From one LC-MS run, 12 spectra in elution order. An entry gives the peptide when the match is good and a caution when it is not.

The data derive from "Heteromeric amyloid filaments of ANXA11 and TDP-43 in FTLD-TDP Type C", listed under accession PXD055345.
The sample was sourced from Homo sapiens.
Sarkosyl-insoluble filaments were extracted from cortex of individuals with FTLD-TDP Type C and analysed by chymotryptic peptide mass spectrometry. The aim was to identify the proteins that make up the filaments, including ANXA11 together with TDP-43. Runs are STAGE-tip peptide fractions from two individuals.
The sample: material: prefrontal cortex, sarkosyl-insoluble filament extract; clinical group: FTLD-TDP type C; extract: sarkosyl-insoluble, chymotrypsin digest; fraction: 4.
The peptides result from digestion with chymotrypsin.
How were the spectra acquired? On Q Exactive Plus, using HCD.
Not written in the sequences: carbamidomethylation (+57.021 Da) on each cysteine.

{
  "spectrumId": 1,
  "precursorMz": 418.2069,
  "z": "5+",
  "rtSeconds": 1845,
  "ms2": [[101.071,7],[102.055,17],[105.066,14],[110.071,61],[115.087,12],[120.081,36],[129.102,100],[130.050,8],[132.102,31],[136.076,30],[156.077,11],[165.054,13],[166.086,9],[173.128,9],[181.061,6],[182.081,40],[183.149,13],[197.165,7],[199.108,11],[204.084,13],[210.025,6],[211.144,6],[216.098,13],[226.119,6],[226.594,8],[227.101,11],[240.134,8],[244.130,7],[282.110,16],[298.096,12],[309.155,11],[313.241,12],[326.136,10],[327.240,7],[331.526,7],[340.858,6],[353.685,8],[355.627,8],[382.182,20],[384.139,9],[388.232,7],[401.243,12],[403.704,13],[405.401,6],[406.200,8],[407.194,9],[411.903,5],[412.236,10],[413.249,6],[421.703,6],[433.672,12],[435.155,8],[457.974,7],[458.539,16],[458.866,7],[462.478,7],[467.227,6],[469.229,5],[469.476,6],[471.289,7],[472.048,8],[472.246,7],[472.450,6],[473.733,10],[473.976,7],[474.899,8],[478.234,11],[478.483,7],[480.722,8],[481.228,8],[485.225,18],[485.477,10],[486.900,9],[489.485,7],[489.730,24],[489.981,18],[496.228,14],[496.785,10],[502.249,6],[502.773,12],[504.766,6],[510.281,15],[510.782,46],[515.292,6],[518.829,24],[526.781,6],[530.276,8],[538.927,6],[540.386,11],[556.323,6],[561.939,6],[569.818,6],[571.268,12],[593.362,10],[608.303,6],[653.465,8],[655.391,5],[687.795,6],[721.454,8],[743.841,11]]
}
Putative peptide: no confident match

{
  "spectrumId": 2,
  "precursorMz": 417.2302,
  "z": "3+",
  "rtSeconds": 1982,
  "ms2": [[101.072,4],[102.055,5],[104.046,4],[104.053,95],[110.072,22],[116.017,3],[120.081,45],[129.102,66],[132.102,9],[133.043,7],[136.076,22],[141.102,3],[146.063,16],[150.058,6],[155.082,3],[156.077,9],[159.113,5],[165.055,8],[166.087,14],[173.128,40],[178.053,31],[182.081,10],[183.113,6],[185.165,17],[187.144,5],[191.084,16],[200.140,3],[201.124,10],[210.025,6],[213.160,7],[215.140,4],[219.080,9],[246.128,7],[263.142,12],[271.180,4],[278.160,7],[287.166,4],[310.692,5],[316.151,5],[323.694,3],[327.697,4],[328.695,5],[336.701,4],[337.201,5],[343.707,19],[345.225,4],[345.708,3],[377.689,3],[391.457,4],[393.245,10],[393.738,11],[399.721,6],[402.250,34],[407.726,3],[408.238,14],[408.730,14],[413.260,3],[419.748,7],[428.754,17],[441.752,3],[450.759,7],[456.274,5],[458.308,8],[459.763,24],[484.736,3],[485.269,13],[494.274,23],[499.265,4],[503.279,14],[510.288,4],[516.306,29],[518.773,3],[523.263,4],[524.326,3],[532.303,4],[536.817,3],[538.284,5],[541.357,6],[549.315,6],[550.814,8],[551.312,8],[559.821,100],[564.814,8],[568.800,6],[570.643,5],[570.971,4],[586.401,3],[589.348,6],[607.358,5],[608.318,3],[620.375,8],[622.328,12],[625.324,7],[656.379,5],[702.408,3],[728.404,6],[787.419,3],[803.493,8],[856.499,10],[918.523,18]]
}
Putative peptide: MSIDQRKKML
Assignment confidence: 95%
Chemical formula: C52H96N16O15S2
Matched intensity: 39%
Bonds covered: 6 of 9
Residues the ladder does not order: Q5-K8
What each peak is:
- 132.102: y1
- 263.142: y2
- 803.493: y6
- 402.250: y6++
- 918.523: y7
- 459.763: y7++
- 516.306: y8++
- 559.821: y9++
- 219.080: b2
- 494.274: b8++
- 393.738: y6-NH3++
- 450.759: y7-H2O++
- 550.814: y9-H2O++
- 551.312: y9-NH3++
- 485.269: b8-H2O++
- 191.084: a2
- 316.151: SID internal
- 413.260: QRK internal
- 541.357: QRKK internal
- 101.072: imm Q
- 104.053: imm M

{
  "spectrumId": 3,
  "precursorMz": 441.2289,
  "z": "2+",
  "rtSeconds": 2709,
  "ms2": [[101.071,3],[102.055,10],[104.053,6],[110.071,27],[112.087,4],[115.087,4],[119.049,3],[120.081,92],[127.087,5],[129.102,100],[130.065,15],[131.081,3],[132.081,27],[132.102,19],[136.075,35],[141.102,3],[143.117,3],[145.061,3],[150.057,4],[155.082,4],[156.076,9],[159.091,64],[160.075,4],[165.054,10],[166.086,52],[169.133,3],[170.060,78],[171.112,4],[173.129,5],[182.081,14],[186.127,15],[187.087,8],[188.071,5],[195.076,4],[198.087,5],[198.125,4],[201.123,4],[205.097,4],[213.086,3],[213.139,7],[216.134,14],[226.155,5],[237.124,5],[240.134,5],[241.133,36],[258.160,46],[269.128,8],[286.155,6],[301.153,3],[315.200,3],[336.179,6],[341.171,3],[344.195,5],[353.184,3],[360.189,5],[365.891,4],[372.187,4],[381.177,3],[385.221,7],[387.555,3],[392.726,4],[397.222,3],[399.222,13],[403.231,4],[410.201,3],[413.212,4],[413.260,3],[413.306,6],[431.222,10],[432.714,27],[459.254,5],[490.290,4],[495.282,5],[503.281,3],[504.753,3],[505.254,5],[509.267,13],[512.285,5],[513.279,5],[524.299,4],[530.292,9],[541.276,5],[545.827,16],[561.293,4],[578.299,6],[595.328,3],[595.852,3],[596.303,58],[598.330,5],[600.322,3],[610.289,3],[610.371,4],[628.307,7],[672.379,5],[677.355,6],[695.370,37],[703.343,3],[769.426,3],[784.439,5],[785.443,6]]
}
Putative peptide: WVSKGSAF
Assignment confidence: 95%
Chemical formula: C42H60N10O11
Matched intensity: 37%
Bonds covered: 6 of 7
Residues the ladder does not order: G5-S6
What each peak is:
- 166.086: y1
- 237.124: y2
- 381.177: y4
- 509.267: y5
- 596.303: y6
- 695.370: y7
- 286.155: b2
- 578.299: y6-H2O
- 677.355: y7-H2O
- 541.276: b5-NH3
- 628.307: b6-NH3
- 258.160: a2
- 432.714: precursor-NH3++
- 315.200: VSK internal
- 344.195: KGSA internal
- 360.189: SKGS internal
- 120.081: imm F
- 159.091: imm W

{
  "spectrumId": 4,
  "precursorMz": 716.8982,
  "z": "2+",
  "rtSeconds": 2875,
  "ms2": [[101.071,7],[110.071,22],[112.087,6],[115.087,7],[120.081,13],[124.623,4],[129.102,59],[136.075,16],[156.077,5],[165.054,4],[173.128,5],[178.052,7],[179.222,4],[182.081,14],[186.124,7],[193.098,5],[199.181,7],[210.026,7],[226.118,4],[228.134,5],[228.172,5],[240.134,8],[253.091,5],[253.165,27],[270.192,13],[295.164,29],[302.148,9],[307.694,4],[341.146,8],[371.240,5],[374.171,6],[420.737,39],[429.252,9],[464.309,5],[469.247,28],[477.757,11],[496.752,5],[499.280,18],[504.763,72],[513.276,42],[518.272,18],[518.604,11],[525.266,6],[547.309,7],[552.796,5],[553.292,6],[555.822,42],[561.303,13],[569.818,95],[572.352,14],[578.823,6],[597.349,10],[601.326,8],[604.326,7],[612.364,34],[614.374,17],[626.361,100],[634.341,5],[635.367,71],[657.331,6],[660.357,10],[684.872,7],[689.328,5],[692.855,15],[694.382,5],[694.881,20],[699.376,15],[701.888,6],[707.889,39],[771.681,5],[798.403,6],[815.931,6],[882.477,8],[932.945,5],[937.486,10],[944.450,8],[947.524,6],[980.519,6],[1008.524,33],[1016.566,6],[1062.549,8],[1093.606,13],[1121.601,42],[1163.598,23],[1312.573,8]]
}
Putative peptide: IRTSRPENAIIY
Assignment confidence: 99%
Chemical formula: C63H105N19O19
Matched intensity: 53%
Bonds covered: 9 of 11
Residues the ladder does not order: S4-R5, P6-E7
What each peak is:
- 182.081: y1
- 295.164: y2
- 1062.549: y9
- 1163.598: y10
- 660.357: y11++
- 270.192: b2
- 371.240: b3
- 614.374: b5
- 420.737: b7++
- 477.757: b8++
- 513.276: b9++
- 569.818: b10++
- 626.361: b11++
- 253.165: b2-NH3
- 597.349: b5-NH3
- 937.486: b8-NH3
- 469.247: b8-NH3++
- 1008.524: b9-NH3
- 504.763: b9-NH3++
- 1121.601: b10-NH3
- 561.303: b10-NH3++
- 707.889: precursor-H2O++
- 341.146: PEN internal
- 525.266: PENAI internal
- 112.087: imm R-NH3
- 136.075: imm Y

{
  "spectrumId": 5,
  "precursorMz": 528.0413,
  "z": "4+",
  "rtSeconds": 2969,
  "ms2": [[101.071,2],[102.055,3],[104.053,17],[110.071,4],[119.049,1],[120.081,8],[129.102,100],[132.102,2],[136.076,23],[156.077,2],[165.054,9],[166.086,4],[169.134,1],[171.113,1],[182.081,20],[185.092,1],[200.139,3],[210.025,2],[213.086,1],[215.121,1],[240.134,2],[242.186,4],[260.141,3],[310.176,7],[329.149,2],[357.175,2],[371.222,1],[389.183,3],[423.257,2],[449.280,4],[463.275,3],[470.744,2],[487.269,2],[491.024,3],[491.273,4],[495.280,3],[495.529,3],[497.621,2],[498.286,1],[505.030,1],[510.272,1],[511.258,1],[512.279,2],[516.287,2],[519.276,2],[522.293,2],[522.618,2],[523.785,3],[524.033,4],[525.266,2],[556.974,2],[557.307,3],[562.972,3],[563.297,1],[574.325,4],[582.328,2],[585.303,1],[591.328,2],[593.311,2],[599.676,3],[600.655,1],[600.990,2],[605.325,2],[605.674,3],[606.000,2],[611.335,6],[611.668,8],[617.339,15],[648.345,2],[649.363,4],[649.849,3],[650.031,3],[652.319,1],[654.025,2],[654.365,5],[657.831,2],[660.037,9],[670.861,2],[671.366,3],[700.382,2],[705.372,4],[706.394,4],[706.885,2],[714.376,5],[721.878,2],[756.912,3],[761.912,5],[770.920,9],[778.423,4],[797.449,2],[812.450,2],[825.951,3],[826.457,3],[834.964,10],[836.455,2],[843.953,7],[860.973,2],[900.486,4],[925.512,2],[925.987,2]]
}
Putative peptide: MKETEGKREKINELLKY
Assignment confidence: 85%
Chemical formula: C92H157N25O29S
Matched intensity: 33%
Bonds covered: 8 of 16
Residues the ladder does not order: T4-E5, G6-E13
What each peak is:
- 182.081: y1
- 310.176: y2
- 423.257: y3
- 497.621: y12+++
- 860.973: y14++
- 574.325: y14+++
- 925.512: y15++
- 617.339: y15+++
- 660.037: y16+++
- 495.280: y16++++
- 260.141: b2
- 389.183: b3
- 525.266: b13+++
- 843.953: b14++
- 562.972: b14+++
- 900.486: b15++
- 600.655: b15+++
- 714.376: b12-NH3++
- 523.785: precursor-NH3++++
- 357.175: INE internal
- 102.055: imm E
- 104.053: imm M
- 136.076: imm Y
- 495.529: y16++++ M+1
- 524.033: precursor-NH3++++ M+1
- 600.990: b15+++ M+1

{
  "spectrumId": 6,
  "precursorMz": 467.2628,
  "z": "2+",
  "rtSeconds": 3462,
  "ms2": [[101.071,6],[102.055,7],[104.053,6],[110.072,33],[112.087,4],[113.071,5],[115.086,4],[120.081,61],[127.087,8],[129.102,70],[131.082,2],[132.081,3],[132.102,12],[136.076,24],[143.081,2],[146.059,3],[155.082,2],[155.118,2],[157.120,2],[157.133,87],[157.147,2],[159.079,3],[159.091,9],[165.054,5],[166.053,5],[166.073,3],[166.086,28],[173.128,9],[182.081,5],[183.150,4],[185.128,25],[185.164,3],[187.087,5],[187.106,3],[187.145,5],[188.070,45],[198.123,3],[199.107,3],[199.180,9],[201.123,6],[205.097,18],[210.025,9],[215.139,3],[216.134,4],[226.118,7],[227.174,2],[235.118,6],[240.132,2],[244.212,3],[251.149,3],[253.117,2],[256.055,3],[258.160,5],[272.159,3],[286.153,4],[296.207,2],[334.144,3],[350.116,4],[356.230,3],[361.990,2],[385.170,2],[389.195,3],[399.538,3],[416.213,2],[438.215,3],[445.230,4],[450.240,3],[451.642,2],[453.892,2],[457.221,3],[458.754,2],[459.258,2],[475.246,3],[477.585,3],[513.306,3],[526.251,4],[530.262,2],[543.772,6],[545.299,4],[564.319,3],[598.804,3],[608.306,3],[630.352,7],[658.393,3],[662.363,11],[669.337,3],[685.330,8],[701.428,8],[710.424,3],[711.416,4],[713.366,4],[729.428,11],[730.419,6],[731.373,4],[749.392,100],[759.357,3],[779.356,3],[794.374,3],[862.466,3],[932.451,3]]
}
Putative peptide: ALSTRTVW
Assignment confidence: 90%
Chemical formula: C42H68N12O12
Matched intensity: 35%
Bonds covered: 5 of 7
Residues the ladder does not order: T4-T6
What each peak is:
- 205.097: y1
- 662.363: y5
- 749.392: y6
- 862.466: y7
- 185.128: b2
- 272.159: b3
- 630.352: b6
- 729.428: b7
- 187.087: y1-H2O
- 286.153: y2-H2O
- 731.373: y6-H2O
- 711.416: b7-H2O
- 157.133: a2
- 701.428: a7
- 458.754: precursor-NH3++
- 112.087: imm R-NH3
- 159.091: imm W
- 459.258: precursor-NH3++ M+1

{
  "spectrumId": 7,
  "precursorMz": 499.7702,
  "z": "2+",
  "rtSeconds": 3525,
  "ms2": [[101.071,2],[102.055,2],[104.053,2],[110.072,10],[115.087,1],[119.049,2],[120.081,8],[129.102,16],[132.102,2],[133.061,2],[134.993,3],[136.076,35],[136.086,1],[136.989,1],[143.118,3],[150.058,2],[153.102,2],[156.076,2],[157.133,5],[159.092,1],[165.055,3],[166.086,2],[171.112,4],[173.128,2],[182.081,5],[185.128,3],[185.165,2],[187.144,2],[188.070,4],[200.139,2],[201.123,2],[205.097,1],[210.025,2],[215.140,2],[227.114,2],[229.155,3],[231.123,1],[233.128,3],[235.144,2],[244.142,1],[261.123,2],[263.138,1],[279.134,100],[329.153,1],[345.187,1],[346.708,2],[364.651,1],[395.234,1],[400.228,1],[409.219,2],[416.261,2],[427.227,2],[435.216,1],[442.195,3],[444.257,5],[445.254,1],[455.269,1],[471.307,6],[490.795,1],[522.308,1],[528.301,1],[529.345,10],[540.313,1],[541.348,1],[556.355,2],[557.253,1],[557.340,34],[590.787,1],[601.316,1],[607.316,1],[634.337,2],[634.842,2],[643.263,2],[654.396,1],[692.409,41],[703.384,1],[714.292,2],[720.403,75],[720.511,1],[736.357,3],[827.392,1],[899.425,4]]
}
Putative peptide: SRTVLYPY
Assignment confidence: 95%
Chemical formula: C47H71N11O13
Matched intensity: 69%
Bonds covered: 6 of 7
Residues the ladder does not order: S1-R2
What each peak is:
- 182.081: y1
- 279.134: y2
- 442.195: y3
- 244.142: b2
- 345.187: b3
- 444.257: b4
- 557.340: b5
- 720.403: b6
- 261.123: y2-H2O
- 227.114: b2-NH3
- 427.227: b4-NH3
- 540.313: b5-NH3
- 703.384: b6-NH3
- 400.228: b7-H2O++
- 416.261: a4
- 529.345: a5
- 692.409: a6
- 173.128: TV-CO internal
- 201.123: TV internal
- 136.076: imm Y

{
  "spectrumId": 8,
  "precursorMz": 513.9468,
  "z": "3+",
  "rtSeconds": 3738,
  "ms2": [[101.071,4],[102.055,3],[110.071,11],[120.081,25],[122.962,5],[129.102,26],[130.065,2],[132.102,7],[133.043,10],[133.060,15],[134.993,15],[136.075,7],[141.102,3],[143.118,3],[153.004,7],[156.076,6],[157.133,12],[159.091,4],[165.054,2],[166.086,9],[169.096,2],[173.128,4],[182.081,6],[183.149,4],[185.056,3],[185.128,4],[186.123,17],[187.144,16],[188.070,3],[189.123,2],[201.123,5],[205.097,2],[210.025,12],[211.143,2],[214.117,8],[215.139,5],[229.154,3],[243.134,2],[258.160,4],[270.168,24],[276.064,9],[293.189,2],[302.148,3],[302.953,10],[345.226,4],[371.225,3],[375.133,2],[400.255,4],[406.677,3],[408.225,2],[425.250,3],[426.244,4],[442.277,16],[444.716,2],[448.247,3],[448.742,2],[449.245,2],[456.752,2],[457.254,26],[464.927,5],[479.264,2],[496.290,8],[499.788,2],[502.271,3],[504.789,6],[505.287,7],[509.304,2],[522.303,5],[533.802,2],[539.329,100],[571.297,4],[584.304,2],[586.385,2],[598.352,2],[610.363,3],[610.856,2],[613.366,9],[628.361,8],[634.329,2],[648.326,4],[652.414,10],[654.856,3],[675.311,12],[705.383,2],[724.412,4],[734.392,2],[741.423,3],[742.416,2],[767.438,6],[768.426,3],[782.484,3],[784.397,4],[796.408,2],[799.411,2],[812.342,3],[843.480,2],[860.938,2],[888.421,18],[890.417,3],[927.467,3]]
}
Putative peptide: unidentified

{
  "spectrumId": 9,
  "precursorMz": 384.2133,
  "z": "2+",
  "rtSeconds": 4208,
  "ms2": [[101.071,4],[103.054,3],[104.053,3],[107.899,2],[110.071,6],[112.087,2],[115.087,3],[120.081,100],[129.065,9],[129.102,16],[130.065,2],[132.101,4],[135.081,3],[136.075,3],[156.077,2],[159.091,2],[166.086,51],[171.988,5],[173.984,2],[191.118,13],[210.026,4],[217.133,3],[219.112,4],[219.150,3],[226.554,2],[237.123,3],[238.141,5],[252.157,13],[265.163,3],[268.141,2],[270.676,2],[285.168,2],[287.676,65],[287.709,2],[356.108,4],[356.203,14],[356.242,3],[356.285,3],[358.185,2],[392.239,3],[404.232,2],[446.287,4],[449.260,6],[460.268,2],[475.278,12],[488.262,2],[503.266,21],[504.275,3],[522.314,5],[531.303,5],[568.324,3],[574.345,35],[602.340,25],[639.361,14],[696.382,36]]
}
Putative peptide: AGARFVF
Assignment confidence: 98%
Chemical formula: C37H54N10O8
Matched intensity: 54%
Bonds covered: 5 of 6
Residues the ladder does not order: F5-V6
What each peak is:
- 166.086: y1
- 568.324: y4
- 639.361: y5
- 696.382: y6
- 129.065: b2
- 356.203: b4
- 602.340: b6
- 101.071: a2
- 574.345: a6
- 285.168: GAR internal
- 112.087: imm R-NH3
- 120.081: imm F

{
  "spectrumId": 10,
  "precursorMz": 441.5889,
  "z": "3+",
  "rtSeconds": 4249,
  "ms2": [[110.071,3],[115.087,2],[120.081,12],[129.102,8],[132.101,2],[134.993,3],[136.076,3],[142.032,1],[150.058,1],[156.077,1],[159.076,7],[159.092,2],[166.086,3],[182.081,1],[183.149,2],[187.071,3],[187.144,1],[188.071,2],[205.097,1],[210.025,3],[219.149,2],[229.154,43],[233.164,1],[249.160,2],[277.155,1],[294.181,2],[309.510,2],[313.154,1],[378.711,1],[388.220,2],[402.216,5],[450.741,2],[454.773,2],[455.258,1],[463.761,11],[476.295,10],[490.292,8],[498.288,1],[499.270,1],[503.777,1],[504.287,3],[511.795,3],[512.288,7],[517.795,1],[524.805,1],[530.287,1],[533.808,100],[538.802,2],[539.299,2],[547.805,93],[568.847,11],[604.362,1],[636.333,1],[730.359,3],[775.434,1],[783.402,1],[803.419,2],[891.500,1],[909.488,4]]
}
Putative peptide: DASGRIRLGPAPL
Assignment confidence: 98%
Chemical formula: C57H99N19O17
Matched intensity: 47%
Bonds covered: 7 of 12
Residues the ladder does not order: S3-R7, L8-G9
What each peak is:
- 132.101: y1
- 229.154: y2
- 568.847: y11++
- 604.362: y12++
- 187.071: b2
- 378.711: b7++
- 463.761: b9++
- 512.288: b10++
- 547.805: b11++
- 909.488: b9-NH3
- 503.777: b10-NH3++
- 538.802: b11-H2O++
- 159.076: a2
- 539.299: b11-H2O++ M+1

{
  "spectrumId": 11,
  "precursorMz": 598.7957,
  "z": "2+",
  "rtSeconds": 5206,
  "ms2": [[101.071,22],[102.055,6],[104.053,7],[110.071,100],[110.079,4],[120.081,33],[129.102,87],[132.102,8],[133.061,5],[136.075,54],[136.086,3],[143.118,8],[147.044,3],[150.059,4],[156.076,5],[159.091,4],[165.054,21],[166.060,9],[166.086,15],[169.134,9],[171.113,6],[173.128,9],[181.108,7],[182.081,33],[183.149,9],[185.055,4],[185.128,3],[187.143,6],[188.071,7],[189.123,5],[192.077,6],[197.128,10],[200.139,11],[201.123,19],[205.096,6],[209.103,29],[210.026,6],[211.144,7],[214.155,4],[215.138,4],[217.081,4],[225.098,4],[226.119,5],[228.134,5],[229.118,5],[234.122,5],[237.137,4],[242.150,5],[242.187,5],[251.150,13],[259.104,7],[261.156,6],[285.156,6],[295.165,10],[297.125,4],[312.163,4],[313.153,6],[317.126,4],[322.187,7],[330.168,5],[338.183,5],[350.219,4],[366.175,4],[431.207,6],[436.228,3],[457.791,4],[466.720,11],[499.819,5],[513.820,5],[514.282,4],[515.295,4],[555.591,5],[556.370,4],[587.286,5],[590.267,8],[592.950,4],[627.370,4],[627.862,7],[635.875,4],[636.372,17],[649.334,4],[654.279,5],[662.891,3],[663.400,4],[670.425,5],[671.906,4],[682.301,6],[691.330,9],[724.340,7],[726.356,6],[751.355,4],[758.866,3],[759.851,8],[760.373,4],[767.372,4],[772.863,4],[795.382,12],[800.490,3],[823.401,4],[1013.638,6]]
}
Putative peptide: AHLNMDLHVF
Assignment confidence: 85%
Chemical formula: C54H81N15O14S
Matched intensity: 26%
Bonds covered: 7 of 9
Residues the ladder does not order: A1-H2, M5-D6
What each peak is:
- 166.086: y1
- 515.295: y4
- 209.103: b2
- 322.187: b3
- 436.228: b4
- 682.301: b6
- 795.382: b7
- 466.720: b8++
- 181.108: a2
- 350.219: LHV internal
- 366.175: DLH internal
- 104.053: imm M
- 110.071: imm H
- 120.081: imm F

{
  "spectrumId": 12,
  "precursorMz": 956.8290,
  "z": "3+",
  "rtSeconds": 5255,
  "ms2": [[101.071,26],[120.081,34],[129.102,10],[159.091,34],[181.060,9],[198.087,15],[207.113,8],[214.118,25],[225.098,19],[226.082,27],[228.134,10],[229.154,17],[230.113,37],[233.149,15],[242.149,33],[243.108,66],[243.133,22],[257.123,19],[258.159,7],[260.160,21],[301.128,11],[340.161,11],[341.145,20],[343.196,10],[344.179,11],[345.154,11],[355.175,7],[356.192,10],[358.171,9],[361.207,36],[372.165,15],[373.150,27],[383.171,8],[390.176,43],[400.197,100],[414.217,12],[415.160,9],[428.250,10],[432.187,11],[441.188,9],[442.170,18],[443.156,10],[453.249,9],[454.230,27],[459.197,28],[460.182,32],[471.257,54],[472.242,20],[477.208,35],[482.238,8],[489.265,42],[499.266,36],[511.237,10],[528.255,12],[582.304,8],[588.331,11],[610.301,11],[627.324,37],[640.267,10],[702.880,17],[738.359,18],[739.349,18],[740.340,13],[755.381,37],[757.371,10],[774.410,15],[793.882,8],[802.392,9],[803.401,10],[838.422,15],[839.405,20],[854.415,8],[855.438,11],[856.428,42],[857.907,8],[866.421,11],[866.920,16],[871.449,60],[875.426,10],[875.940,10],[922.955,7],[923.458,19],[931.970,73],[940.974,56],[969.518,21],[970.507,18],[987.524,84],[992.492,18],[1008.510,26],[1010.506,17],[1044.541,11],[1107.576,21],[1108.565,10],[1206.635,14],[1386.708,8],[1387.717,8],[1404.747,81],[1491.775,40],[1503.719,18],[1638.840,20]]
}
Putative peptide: unknown